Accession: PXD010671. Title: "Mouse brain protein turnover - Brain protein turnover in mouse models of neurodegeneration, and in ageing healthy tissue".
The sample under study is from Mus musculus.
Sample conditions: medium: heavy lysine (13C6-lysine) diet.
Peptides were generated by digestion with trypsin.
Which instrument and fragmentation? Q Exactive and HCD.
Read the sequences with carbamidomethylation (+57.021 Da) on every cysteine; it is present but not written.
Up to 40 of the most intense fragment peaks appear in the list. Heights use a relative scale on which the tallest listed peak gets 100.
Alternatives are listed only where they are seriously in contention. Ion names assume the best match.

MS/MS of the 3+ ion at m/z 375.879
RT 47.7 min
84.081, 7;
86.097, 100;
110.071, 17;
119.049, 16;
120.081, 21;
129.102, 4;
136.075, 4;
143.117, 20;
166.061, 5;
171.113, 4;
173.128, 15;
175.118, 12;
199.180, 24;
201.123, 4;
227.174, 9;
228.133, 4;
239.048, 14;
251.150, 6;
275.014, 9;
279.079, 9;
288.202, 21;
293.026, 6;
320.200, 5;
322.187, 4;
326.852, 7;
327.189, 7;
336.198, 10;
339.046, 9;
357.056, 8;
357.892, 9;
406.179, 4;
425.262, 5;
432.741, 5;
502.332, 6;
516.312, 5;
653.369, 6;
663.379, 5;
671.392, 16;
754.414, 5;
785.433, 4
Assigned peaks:
* 86.097 = immonium L/I
* 110.071 = immonium H
* 120.081 = immonium F
* 175.118 = y1
* 251.150 = int. IH
* 288.202 = y2
* 320.200 = y5²⁺
* 326.852 = y8³⁺
* 327.189 = y8³⁺ M+1
* 425.262 = y3
* 432.741 = y7-NH3²⁺
Putative peptide: FPQNTIHLR [fairly high]
Molecular formula: C51H80N16O13 | Theoretical neutral mass: 1124.6091 Da | Backbone bonds with an ion: 5 of 8 | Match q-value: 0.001 | From protein: Cadherin-10 (Cdh10, P70408) | Taxon: Mus musculus